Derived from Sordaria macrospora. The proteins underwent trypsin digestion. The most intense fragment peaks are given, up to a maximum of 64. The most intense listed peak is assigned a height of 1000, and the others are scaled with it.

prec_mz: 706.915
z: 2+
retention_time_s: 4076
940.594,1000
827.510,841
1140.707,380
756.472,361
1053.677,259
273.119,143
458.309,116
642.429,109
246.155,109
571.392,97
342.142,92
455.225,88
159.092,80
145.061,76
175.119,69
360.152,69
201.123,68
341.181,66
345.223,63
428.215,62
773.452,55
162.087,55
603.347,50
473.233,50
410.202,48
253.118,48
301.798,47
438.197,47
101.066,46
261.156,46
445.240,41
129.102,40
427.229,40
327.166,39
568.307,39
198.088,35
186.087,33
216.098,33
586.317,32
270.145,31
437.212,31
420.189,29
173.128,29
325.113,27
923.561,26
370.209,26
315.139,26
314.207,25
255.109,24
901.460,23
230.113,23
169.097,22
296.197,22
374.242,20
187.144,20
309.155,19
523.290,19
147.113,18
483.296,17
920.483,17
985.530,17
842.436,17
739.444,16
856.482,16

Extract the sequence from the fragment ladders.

A precursor at m/z 706.915 with charge 2+ means a neutral mass of 1411.815 Da.

y series, C-terminal residue first, counted from water plus a proton (19.018):
y1 175.119: +156.101 = R
y2 246.155: +71.036 = A
y3 345.223: +99.068 = V
y4 458.309: +113.086 = L/I
y5 571.392: +113.083 = L/I
y6 642.429: +71.037 = A
y7 756.472: +114.043 = N
y8 827.510: +71.038 = A
y9 940.594: +113.084 = L/I
y10 1053.677: +113.083 = L/I
y11 1140.707: +87.030 = S
Whole peptide (MH+) minus the last y ion: 272.12 = a gap of unknown composition

With a proton (1.007) as the starting point, the b ladder from the N-terminus reads:
b2 145.061: +144.054 = a mass that would fit G + S
b3 273.119: +128.058 = Q
b4 360.152: +87.033 = S
b5 473.233: +113.081 = L/I
b6 586.317: +113.084 = L/I
b? 842.436: +256.119 = perhaps Q + Q

Combined: <144.054>QSLLANALLVAR. These steps give only the mass of each gap. L = Leu or Ile.

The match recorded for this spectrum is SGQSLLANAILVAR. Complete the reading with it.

SG weighs 144.053, for the gap of 144.054.
Whole peptide: calculated 1411.815 Da, measured 1411.815.

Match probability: 0.99
Explained peaks: 175.12 y1 | 246.16 y2 | 345.22 y3 | 458.31 y4 | 571.39 y5 | 642.43 y6 | 756.47 y7 | 827.51 y8 | 940.59 y9 | 1053.68 y10 | 1140.71 y11 | 145.06 b2 | 273.12 b3 | 360.15 b4 | 473.23 b5 | 586.32 b6 | 842.44 b9 | 739.44 y7-NH3 | 923.56 y9-NH3 | 255.11 b3-H2O | 342.14 b4-H2O | 455.23 b5-H2O | 568.31 b6-H2O | 445.24 a5 | 173.13 internal SL-CO | 186.09 internal GQ | 198.09 internal QS-H2O | 201.12 internal SL | 216.10 internal QS | 296.20 internal SLL-H2O | 314.21 internal SLL | 370.21 internal LANA